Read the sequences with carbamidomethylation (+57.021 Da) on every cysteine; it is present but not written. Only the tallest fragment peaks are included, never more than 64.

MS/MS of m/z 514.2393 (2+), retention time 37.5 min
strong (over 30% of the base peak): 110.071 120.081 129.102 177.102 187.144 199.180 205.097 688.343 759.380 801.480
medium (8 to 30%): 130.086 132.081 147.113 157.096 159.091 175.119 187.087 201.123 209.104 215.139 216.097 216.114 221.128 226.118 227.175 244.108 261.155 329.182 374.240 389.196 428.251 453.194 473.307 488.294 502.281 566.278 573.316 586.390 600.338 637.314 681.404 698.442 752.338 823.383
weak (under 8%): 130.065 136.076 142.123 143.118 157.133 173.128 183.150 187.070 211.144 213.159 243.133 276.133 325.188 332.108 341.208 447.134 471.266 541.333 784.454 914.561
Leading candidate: GFADAIMM[Oxidation]R [0.55]; else GFADAIM[Oxidation]MR [0.40]
Fragment annotation under the best match: 120.081 -> imm. F, 175.119 -> y1+, 177.102 -> a2+, 187.087 -> b2-H2O+, 205.097 -> b2+, 276.133 -> b3+, 389.196 -> y3-CH4SO+, 453.194 -> y3+, 502.281 -> y4-CH4SO+, 566.278 -> y4+, 573.316 -> y5-CH4SO+, 637.314 -> y5+, 688.343 -> y6-CH4SO+, 752.338 -> y6+, 759.380 -> y7-CH4SO+, 823.383 -> y7+

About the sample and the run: Protein digestion was performed with trypsin. The spectra come from Q Exactive, and fragmentation was by HCD.